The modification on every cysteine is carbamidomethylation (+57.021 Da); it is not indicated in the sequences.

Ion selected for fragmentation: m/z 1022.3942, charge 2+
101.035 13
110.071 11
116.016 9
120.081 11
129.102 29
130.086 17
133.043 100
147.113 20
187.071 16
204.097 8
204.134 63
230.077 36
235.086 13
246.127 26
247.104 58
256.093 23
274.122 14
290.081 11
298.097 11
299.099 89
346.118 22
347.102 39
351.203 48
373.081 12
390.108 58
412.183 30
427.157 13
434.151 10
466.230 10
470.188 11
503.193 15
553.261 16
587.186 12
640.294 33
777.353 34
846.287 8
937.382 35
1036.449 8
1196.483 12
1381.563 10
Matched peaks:
mz,ion
147.113,y1 +K
204.134,y2 +G
351.203,y3 +F
466.230,y4 +D
553.261,y5 +S
640.294,y6 +S
777.353,y7 +H
937.382,y8 +C
1036.449,y9 +V
1196.483,y10 +C
1381.563,y12 +GQ
101.035,b1 +[Carbamyl]-G
230.077,b2 +E
390.108,b3 +C
503.193,b4 +L
129.102,y1-H2O
130.086,y1-NH3
246.127,internal CL-CO
274.122,internal CL
290.081,internal EC
298.097,internal CH
346.118,internal CGQ
427.157,internal HSSD
434.151,internal CLC
110.071,immonium H
120.081,immonium F
133.043,immonium C(cam)
Plausible peptides:
- [Carbamyl]-GECLCGQCVCHSSDFGK (near certain)
Mods: carbamylation on the N-terminus
Theoretical neutral mass: 2042.7703 Da
Precursor error: +1.7 ppm
Observed mass: 2042.774 Da
Residues the ladder does not order: G6-Q7

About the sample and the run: The sample was obtained from Homo sapiens. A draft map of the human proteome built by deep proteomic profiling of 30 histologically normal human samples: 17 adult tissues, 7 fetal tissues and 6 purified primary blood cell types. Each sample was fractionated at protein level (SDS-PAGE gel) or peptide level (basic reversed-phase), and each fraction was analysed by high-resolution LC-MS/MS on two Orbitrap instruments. Sample conditions: clinical group: histologically normal; time: adult; material: platelets; extract: basic reversed-phase peptide fractionation; method: basic reversed-phase fractionation, LTQ Orbitrap Velos; fraction: 23. The proteins underwent trypsin digestion. Fragmentation by HCD.